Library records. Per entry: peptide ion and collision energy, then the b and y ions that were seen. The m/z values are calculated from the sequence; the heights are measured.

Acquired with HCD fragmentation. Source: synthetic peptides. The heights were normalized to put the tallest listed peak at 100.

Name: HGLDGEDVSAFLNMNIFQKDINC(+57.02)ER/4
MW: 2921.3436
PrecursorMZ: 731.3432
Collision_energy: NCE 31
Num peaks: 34
175.119 23 y1
195.088 5 b2
212.103 6 b4++
308.172 6 b3
362.648 4 b7++
412.183 4 b8++
423.199 11 b4
455.699 11 b9++
464.192 5 y3
467.724 4 y7++
480.220 7 b5
578.235 22 y4
605.288 10 y9++
609.263 21 b6
661.830 8 y10++
691.319 23 y5
718.851 21 y11++
724.290 100 b7
784.371 17 y12++
806.346 26 y6
823.358 24 b8
841.393 62 y13++
897.935 37 y14++
910.390 13 b9
934.441 22 y7
971.469 39 y15++
981.427 38 b10
1006.988 14 y16++
1050.504 26 y17++
1062.500 12 y8
1128.496 15 b11
1209.568 30 y9
1322.652 6 y10
1436.695 4 y11

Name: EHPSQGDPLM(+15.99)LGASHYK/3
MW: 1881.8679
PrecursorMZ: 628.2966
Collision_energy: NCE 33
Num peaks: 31
147.113 11 y1
267.109 77 b2
310.176 19 y2
331.666 2 y6++
364.162 2 b3
376.154 14 b7++
388.208 6 y7++
424.680 41 b8++
447.235 16 y3
451.194 2 b4
461.726 8 y8++
481.222 9 b9++
518.268 2 y9++
534.267 18 y4
554.740 8 b10++
566.795 16 y10++
579.252 6 b5
605.304 16 y5
636.274 7 b6
662.326 100 y6
751.301 87 b7
760.364 5 y14++
775.410 79 y7
808.891 16 y15++
848.353 24 b8
922.445 52 y8
961.437 28 b9
1035.529 6 y9
1108.473 7 b10
1132.582 18 y10
1304.630 3 y12

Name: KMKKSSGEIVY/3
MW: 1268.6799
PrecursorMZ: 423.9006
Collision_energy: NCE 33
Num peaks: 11
182.081 100 y1
260.143 7 b2
281.150 3 y2
388.238 5 b3
438.734 31 b8++
495.276 21 b9++
516.333 3 b4
544.810 3 b10++
747.418 2 b7
876.461 34 b8
989.545 13 b9

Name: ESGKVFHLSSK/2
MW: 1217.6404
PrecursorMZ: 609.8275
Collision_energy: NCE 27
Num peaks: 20
147.113 48 y1
217.082 11 b2
234.145 44 y2
321.177 82 y3
402.198 11 b4
434.261 40 y4
473.279 18 y8++
493.259 43 b9++
501.267 34 b5
501.790 64 y9++
536.775 14 b10++
545.306 79 y10++
571.320 53 y5
718.388 100 y6
785.394 14 b7
817.457 99 y7
898.478 29 b8
985.510 54 b9
1002.573 18 y9
1072.542 18 b10

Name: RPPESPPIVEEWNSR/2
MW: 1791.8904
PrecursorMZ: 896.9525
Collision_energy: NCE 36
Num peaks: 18
175.119 100 y1
254.161 35 b2
480.257 54 b4
562.273 84 y4
567.289 29 b5
613.812 33 y10++
691.316 72 y5
818.902 51 y14++
820.358 21 y6
874.478 43 b8
973.547 47 b9
1102.589 62 b10
1129.564 28 y9
1231.632 62 b11
1313.648 75 y11
1442.691 31 y12
1539.744 42 y13
1636.797 40 y14

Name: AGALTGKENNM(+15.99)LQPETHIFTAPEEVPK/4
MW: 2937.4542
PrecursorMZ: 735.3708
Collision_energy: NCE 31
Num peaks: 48
129.066 24 b2
147.113 7 y1
200.103 57 b3
244.166 100 y2
313.187 13 b4
343.234 8 y3
349.690 5 y6++
414.235 9 b5
471.256 1 b6
472.277 5 y4
478.743 10 b10++
532.275 2 y14+++
552.261 16 b11++
601.319 1 y5
608.803 2 b12++
634.338 7 y11++
641.319 2 b18+++
661.668 1 y17+++
672.832 1 b13++
684.862 8 y12++
698.372 16 y6
728.394 2 b8
769.409 6 y7
797.909 49 y14++
823.409 2 y21+++
836.404 2 b16++
842.416 14 y22+++
842.437 14 b9
861.938 3 y15++
870.457 16 y8
876.099 21 y23+++
913.793 6 y24+++
918.481 6 y16++
937.472 2 y25+++
956.480 7 b10
956.480 7 y26+++
961.475 1 b18++
991.998 1 y17++
1017.525 21 y9
1103.515 2 b11
1106.041 1 y19++
1130.609 6 y10
1170.562 2 y20++
1216.599 3 b12
1234.610 1 y21++
1267.668 1 y11
1368.716 1 y12
1594.811 2 y14

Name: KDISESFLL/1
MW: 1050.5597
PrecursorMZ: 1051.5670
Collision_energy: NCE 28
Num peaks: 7
244.129 7 b2
357.213 12 b3
444.245 7 b4
573.288 25 b5
660.320 20 b6
807.388 69 b7
920.472 100 b8

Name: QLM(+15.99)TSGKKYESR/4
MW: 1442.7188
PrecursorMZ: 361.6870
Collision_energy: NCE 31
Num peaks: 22
175.119 13 y1
242.150 1 b2
262.151 64 y2
277.632 5 y4++
289.828 5 y7+++
318.838 19 y8+++
341.680 36 y5++
352.521 14 y9+++
389.185 1 b3
391.194 37 y3
401.533 6 y10+++
405.727 16 y6++
434.238 59 y7++
439.227 4 y11+++
477.754 100 y8++
528.278 35 y9++
554.257 72 y4
601.795 9 y10++
682.352 51 y5
810.447 3 y6
867.468 3 y7
954.500 2 y8

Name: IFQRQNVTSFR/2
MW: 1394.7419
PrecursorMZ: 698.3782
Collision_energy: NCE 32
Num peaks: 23
175.119 100 y1
261.160 31 b2
322.187 17 y2
389.218 8 b3
394.214 7 b6++
409.219 26 y3
443.748 5 b7++
494.272 7 b8++
504.273 11 y8++
510.267 46 y4
537.788 3 b9++
545.319 27 b4
568.302 16 y9++
609.336 22 y5
641.836 17 y10++
673.378 8 b5
723.378 38 y6
787.421 20 b6
851.437 65 y7
886.489 26 b7
987.537 21 b8
1074.569 25 b9
1221.637 32 b10

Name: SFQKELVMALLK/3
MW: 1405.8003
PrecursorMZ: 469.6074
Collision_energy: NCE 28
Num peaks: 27
147.113 10 y1
235.108 14 b2
260.197 17 y2
288.183 9 y5++
310.656 4 b5++
337.717 5 y6++
363.166 5 b3
367.198 6 b6++
373.281 13 y3
416.732 2 b7++
444.318 42 y4
482.252 4 b8++
491.261 5 b4
517.771 1 b9++
522.828 8 y9++
575.359 100 y5
586.857 13 y10++
620.304 24 b5
660.391 8 y11++
674.427 30 y6
733.388 55 b6
787.511 7 y7
832.456 19 b7
916.554 8 y8
963.497 1 b8
1034.534 2 b9
1044.649 1 y9

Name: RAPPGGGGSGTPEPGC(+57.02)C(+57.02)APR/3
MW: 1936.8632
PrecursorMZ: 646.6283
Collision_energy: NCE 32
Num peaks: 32
175.119 3 y1
228.146 6 b2
268.651 2 b6++
272.172 6 y2
297.161 5 b7++
325.198 2 b3
325.672 5 b8++
332.139 2 y5++
343.209 3 y3
369.188 5 b9++
397.699 3 b10++
409.176 79 y7++
448.223 12 b11++
479.272 3 b5
496.749 2 b12++
503.239 5 y4
522.224 23 y9++
536.294 4 b6
561.270 1 b13++
572.747 2 y10++
593.315 5 b7
650.337 17 b8
663.270 5 y5
720.292 13 y6
737.369 11 b9
794.390 18 b10
817.344 100 y7
855.870 1 y18++
895.438 45 b11
946.387 8 y8
1043.440 58 y9
1121.533 14 b13